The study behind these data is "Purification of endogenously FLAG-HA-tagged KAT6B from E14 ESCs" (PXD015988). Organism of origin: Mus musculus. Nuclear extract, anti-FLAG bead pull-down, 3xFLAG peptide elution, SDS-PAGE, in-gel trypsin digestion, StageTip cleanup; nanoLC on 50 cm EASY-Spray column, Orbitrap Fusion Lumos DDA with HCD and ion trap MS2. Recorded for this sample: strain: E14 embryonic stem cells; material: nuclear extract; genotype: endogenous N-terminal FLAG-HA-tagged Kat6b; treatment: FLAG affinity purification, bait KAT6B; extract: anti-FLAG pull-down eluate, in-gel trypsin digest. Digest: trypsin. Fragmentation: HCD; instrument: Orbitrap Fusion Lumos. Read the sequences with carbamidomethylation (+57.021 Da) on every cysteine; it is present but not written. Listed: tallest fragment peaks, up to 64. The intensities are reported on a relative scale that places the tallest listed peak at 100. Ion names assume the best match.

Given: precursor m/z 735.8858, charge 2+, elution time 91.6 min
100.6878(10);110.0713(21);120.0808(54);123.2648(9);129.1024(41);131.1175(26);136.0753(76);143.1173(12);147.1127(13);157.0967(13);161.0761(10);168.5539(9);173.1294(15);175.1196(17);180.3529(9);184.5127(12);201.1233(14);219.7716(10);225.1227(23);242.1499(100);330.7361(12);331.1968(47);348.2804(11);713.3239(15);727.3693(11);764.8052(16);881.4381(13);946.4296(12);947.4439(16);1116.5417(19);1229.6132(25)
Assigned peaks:
147.11: y1
331.20: y3
946.43: y8
1116.54: y10
1229.61: y11
242.15: b2
129.10: y1-H2O
225.12: b2-NH3
727.37: prec-NH3(2+)
Proposed sequence: LQLGIEEDLEPSK (90%)
Modifications: none
Formula: C64H107N15O24
Theoretical neutral mass: 1469.7613 Da
Matched intensity: 42%